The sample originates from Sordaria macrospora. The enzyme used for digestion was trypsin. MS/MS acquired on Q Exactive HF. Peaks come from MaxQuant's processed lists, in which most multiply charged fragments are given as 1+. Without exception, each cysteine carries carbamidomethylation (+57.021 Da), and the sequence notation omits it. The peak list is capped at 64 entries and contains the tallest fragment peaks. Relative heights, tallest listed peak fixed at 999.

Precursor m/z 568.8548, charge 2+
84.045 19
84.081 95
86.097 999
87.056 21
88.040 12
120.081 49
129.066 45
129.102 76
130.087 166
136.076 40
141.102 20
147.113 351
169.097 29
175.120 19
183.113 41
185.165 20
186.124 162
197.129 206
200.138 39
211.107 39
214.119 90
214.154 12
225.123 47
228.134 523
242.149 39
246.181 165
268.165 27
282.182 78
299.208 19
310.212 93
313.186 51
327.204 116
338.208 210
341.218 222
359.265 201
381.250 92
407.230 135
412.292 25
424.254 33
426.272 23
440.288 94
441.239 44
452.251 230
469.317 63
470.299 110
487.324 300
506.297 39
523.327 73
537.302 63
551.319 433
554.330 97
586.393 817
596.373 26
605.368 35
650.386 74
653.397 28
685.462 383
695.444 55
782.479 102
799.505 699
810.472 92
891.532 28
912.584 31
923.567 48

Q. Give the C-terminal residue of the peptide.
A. Lysine, symbol K.

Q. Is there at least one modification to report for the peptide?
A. Yes. To be listed: cyclisation to pyroglutamate on the N-terminus.

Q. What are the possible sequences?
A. {"(-17.03)-QIINVVQLVK": "near certain, 99%"}

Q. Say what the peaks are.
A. 84.045 is a1, 84.081 is K-NH3 immonium, 86.097 is L/I immonium, 87.056 is N immonium, 129.102 is y1-H2O, 130.087 is y1-NH3, 147.113 is y1, 186.124 is int(NV-CO), 197.129 is a2, 200.138 is int(IN-CO), 214.119 is int(NV), 214.154 is int(QL-CO), 225.123 is b2, 228.134 is int(IN), 242.149 is int(QL), 246.181 is y2, 310.212 is a3, 313.186 is int(NVV), 327.204 is int(INV), 338.208 is b3, 341.218 is int(IIN), 359.265 is y3, 424.254 is a4, 426.272 is int(INVV), 440.288 is int(IINV), 452.251 is b4, 469.317 is y4-H2O, 470.299 is y4-NH3, 487.324 is y4, 523.327 is a5, 551.319 is b5, 586.393 is y5, 650.386 is b6, 685.462 is y6, 782.479 is y7-NH3, 799.505 is y7, 891.532 is b8, 912.584 is y8